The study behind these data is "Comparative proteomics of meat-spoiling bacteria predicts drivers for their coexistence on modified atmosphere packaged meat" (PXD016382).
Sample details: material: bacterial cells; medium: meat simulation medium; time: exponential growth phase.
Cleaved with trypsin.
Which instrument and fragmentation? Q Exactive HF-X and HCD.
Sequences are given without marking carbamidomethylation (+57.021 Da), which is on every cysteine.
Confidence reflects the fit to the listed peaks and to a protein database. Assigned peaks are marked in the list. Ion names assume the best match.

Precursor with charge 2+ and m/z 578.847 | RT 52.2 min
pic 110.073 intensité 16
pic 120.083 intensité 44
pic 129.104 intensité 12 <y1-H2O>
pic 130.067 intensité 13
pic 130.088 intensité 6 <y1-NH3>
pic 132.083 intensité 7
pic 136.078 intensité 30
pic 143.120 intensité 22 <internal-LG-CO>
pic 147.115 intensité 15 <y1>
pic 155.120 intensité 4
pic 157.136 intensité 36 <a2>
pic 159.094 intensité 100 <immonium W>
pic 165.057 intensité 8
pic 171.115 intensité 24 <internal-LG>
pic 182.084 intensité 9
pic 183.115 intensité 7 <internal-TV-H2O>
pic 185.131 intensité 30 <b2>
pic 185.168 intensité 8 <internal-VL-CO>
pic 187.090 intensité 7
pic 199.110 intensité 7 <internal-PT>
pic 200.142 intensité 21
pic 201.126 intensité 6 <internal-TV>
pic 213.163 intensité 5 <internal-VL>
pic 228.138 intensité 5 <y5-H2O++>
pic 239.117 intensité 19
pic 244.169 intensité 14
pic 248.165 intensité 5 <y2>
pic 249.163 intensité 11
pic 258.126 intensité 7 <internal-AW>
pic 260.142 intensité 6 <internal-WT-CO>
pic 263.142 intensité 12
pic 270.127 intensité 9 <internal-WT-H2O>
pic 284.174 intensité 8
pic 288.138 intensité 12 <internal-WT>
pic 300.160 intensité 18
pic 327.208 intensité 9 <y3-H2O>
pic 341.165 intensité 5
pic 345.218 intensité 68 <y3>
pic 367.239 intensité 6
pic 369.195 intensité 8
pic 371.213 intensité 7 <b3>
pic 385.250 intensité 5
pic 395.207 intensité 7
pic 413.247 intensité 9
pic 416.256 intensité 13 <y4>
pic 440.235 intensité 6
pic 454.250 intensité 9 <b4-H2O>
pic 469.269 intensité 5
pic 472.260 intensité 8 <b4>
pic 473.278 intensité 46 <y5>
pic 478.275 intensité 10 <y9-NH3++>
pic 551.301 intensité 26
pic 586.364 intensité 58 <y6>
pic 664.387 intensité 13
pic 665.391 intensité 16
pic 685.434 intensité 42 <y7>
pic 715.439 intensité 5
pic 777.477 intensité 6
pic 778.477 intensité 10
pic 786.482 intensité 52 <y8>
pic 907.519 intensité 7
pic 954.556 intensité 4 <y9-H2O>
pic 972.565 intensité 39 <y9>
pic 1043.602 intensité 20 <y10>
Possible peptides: {"IAWTVLGAPTK": "99%"}
Modifications: none | Molecular formula: C55H89N13O14 | Monoisotopic mass: 1155.6652 Da | Intensity explained: 65% | Backbone bonds with an ion: 10 of 10 | Measured neutral mass: 1155.679 Da | Order not shown by the fragments: none